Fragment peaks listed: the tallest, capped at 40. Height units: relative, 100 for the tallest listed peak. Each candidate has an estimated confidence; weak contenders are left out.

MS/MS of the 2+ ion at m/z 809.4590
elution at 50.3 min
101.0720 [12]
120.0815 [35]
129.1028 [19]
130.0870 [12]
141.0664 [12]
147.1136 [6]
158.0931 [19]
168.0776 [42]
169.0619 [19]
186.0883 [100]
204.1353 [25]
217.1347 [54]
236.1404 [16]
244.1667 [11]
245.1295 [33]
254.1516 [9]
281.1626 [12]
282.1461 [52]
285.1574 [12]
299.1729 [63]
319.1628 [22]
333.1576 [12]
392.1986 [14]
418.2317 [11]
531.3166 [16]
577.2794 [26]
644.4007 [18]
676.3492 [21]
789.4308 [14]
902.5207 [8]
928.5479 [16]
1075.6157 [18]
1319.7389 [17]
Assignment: QGIPFFGQVLLVDGK [0.99]
Theoretical neutral mass: 1616.8926 Da
Matched intensity: 91%
Bonds covered: 10 of 14
Protein match: Alpha-2-macroglobulin (A2M, F6RI47)
Neutral mass: 1616.903 Da
Peaks accounted for:
y1 147.1136
y2 204.1353
y3 319.1628
y4 418.2317
y5 531.3166
y6 644.4007
y9 928.5479
y10 1075.6157
y12 1319.7389
b2 186.0883
b3 299.1729
y1-18 129.1028
y1-17 130.0870
b2-18 168.0776
b2-17 169.0619
b3-18 281.1626
b3-17 282.1461
a1 101.0720
a2 158.0931
internal-PF-28 217.1347
internal-PF 245.1295
internal-GQV 285.1574
internal-FGQ 333.1576
internal-PFF 392.1986
internal-PFFGQ 577.2794
internal-PFFGQV 676.3492
imm. F 120.0815

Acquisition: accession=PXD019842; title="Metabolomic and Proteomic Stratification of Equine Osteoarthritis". The biological material was derived from Equus caballus. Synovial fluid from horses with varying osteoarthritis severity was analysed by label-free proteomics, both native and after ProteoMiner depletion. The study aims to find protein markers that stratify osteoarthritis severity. Sample conditions: material: synovial fluid; extract: native (no depletion). Digestion protease: trypsin. The instrument was Q Exactive.